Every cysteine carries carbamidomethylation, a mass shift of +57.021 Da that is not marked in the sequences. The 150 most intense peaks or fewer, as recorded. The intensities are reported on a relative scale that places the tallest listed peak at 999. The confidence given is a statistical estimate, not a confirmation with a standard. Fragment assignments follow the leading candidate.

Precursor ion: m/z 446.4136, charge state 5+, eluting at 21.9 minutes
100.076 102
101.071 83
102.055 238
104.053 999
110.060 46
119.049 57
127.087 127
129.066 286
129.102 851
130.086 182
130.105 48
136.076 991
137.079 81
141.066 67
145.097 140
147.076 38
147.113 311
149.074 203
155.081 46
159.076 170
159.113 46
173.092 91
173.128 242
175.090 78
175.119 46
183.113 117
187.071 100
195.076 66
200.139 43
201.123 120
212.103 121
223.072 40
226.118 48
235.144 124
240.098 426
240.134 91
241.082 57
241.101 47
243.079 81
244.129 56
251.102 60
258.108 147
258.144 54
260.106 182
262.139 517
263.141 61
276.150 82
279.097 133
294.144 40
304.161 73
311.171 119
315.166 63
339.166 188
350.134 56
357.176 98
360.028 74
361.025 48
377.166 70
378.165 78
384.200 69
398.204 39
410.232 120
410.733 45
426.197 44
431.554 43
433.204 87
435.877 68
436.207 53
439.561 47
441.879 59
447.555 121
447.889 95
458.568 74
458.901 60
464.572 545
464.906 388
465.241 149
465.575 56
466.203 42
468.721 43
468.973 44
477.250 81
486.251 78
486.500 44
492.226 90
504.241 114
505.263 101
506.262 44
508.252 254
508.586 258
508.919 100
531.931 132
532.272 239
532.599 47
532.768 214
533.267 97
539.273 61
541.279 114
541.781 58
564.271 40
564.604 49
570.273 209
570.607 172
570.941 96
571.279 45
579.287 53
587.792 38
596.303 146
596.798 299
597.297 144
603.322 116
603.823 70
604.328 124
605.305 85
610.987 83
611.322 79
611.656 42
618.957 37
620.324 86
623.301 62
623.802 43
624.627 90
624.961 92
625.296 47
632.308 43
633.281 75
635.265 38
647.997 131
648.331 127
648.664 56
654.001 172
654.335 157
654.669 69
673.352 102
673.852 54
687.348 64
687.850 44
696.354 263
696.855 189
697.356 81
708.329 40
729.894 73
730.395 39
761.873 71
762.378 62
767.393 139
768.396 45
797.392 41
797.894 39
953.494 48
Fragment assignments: 147.113 (y(1)) | 262.139 (y(2)) | 492.226 (y(4)) | 620.324 (y(5)) | 410.232 (y(7)++) | 539.273 (y(9)++) | 603.322 (y(10)++) | 696.354 (y(12)++) | 464.572 (y(12)+++) | 761.873 (y(13)++) | 508.252 (y(13)+++) | 797.392 (y(14)++) | 531.931 (y(14)+++) | 570.273 (y(15)+++) | 624.627 (y(16)+++) | 258.108 (b(2)) | 357.176 (b(3)) | 635.265 (b(5)) | 129.102 (y(1)-H2O) | 130.086 (y(1)-NH3) | 244.129 (y(2)-H2O) | 687.348 (y(12)-H2O++) | 240.098 (b(2)-H2O) | 241.082 (b(2)-NH3) | 339.166 (b(3)-H2O) | 102.055 (a(1)) | 159.076 (int DA-CO) | 187.071 (int DA) | 200.139 (int AK) | 240.134 (int EK-H2O) | 251.102 (int YD-CO) | 258.144 (int EK) | 260.106 (int AMG) | 279.097 (int YD) | 315.166 (int GEK) | 350.134 (int YDA) | 378.165 (int VYD) | 101.071 (imm(Q)) | 104.053 (imm(M)) | 136.076 (imm(Y)) | 130.105 (y(1)-H2O 13C) | 137.079 (imm(Y) 13C) | 241.101 (b(2)-H2O 13C) | 263.141 (y(2) 13C) | 410.733 (y(7)++ 13C) | 464.906 (y(12)+++ 13C) | 465.241 (y(12)+++ 13C2) | 465.575 (y(12)+++ 13C3) | 508.586 (y(13)+++ 13C) | 508.919 (y(13)+++ 13C2) | 570.607 (y(15)+++ 13C) | 570.941 (y(15)+++ 13C2) | 571.279 (y(15)+++ 13C3) | 603.823 (y(10)++ 13C) | 624.961 (y(16)+++ 13C) | 625.296 (y(16)+++ 13C2) | 687.850 (y(12)-H2O++ 13C) | 696.855 (y(12)++ 13C) | 697.356 (y(12)++ 13C2) | 762.378 (y(13)++ 13C) | 797.894 (y(14)++ 13C)
Peptide: EQVYDAMGEKEEAKKTEDK
Certainty: firm
Formula: C93H150N24O37S | Mass error: +0.1 ppm | Explained intensity: 58% | Cleavages seen: 13 of 18 | Protein: Nuclear autoantigenic sperm protein (NASP, P49321) | Location: 145-163 | Species: Homo sapiens

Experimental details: Species sampled: Homo sapiens. Sample details: method: strong cation exchange fractionation; extract: strong cation exchange peptide fraction; fraction: SCX fraction 4. The digesting enzyme was trypsin. Fragment ions were generated by HCD.